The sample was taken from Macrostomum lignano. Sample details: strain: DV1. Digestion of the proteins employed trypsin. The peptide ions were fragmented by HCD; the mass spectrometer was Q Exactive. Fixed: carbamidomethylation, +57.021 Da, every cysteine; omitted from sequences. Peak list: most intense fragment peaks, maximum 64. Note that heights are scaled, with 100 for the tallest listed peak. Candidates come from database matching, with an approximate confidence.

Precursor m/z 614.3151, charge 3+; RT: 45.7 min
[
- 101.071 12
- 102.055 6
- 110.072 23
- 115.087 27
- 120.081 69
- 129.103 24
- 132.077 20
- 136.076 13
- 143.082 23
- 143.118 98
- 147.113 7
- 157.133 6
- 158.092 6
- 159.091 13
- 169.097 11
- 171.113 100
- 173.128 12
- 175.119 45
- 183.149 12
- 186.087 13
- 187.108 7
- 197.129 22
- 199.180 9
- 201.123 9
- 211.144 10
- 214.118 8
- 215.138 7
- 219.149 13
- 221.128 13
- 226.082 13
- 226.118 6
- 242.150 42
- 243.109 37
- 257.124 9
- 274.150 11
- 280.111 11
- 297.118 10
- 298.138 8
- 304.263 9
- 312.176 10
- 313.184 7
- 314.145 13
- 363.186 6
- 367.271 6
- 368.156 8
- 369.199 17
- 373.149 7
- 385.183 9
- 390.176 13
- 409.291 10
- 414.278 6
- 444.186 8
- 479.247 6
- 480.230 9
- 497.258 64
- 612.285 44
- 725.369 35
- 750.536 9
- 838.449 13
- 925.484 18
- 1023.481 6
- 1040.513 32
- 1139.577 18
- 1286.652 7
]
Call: VAAANQFVDSLIDQGHR, 99%
Mods: none; Intensity explained: 73%; Bond coverage: 14 of 16; Stretches of unproven order: V1-A2, N5-Q6
Identified fragments: 175.12 y1, 312.18 y2, 369.20 y3, 497.26 y4, 612.29 y5, 725.37 y6, 363.19 y6^2+, 838.45 y7, 925.48 y8, 1040.51 y9, 1139.58 y10, 1286.65 y11, 171.11 b2, 242.15 b3, 313.18 b4, 158.09 y1-NH3, 479.25 y4-H2O, 480.23 y4-NH3, 1023.48 y9-NH3, 143.12 a2, 115.09 int(AA-CO), 143.08 int(AA), 173.13 int(SL-CO), 186.09 int(AN), 201.12 int(SL), 214.12 int(AAA), 243.11 int(NQ), 257.12 int(AAN), 314.15 int(ANQ), 385.18 int(AANQ), 390.18 int(NQF), 101.07 Imm-Q, 110.07 Imm-H, 120.08 Imm-F